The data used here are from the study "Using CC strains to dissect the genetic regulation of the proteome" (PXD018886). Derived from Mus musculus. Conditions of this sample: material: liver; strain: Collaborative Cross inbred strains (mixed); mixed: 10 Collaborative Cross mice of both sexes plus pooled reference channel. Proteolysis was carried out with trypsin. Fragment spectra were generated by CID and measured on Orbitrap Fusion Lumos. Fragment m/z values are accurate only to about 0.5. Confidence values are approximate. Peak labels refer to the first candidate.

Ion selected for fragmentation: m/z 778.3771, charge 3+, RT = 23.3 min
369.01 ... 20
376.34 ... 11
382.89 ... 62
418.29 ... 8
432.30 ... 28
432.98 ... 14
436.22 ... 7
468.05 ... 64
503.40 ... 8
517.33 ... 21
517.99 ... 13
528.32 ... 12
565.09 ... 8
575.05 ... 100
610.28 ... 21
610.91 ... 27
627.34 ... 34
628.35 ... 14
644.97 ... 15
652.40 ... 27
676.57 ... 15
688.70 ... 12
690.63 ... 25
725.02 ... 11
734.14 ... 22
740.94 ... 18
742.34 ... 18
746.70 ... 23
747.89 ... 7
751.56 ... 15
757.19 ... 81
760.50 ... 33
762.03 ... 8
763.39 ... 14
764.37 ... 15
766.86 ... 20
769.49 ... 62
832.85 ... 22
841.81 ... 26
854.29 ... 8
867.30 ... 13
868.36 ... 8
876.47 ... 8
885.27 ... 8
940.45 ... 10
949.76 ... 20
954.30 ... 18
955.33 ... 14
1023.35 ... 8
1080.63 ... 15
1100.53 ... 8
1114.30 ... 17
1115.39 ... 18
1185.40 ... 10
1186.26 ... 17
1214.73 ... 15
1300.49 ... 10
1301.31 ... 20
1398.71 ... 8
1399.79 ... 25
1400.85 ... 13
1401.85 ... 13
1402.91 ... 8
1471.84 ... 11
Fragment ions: 436.22 = y3 | 565.09 = y4 | 652.40 = y5 | 867.30 = y7 | 954.30 = y8 | 1114.30 = y9 | 1185.40 = y10 | 1300.49 = y11 | 854.29 = y15^2 | 528.32 = b3 | 627.34 = b4 | 764.37 = b5 | 382.89 = b5^2 | 432.30 = b6^2 | 468.05 = b7^2 | 517.33 = b8^2 | 575.05 = b9^2 | 690.63 = b11^2 | 734.14 = b12^2 | 841.81 = b14^2 | 885.27 = b15^2 | 949.76 = b16^2 | 1023.35 = b17^2 | 418.29 = y3-18 | 763.39 = y6-17 | 725.02 = b12-18^2 | 940.45 = b16-18^2 | 610.28 = b10^2 or b4-17 | 628.35 = b4 M+1 | 868.36 = y7 M+1 | 955.33 = y8 M+1
Potential peptides:
1. (+229.16)-GLQVHVAVDAC(+57.02)SSQSEM(+15.99)NR (0.99)
Error: -0.3 ppm; Share of listed intensity explained: 52%; Taxon: Mus musculus